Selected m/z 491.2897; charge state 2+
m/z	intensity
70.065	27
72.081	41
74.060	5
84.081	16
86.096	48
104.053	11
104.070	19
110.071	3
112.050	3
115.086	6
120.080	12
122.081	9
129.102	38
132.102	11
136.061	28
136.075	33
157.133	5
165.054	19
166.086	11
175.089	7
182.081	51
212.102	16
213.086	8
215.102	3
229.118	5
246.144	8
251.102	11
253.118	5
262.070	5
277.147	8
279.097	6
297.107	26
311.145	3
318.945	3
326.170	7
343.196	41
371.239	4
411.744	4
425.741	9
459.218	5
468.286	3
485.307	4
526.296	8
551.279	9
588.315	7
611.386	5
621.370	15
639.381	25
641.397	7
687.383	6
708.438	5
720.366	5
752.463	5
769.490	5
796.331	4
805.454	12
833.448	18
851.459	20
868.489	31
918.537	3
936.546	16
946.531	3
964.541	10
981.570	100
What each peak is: 132.102 is y1 +L, 246.144 is y2 +N, 343.196 is y3 +P, 641.397 is y6 +GKI, 769.490 is y7 +K, 213.086 is b2 +[-17.0265]-QT, 526.296 is b5 +KGK, 639.381 is b6 +I, 425.741 is b8(2+) +PN, 229.118 is y2-NH3, 326.170 is y3-NH3, 752.463 is y7-NH3, 621.370 is b6-H2O, 833.448 is b8-NH3, 611.386 is a6, 981.570 is prec, 70.065 is immonium P, 74.060 is immonium T, 84.081 is immonium K-NH3, 86.096 is immonium L/I
Ranking:
1. [-17.0265]-QTKGKIPNL, 95%
Modifications: cyclisation to pyroglutamate on the N-terminus
Formula: C44H76N12O13
Error: -0.6 ppm
Explained intensity: 41%
Bonds covered: 6 of 8
Protein: Plasminogen activator inhibitor 2 (SERPINB2, P05120)
Protein positions: 176-184
Neutral mass: 980.565 Da
Order taken from the database: Q1-T2, G4-K5

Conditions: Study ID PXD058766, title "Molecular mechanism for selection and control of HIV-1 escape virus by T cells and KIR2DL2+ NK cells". Species listed for the study: Homo sapiens and Human immunodeficiency virus 1. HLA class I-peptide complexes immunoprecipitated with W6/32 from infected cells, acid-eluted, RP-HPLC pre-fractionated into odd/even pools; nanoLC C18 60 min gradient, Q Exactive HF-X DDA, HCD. Undigested sample; no protease applied.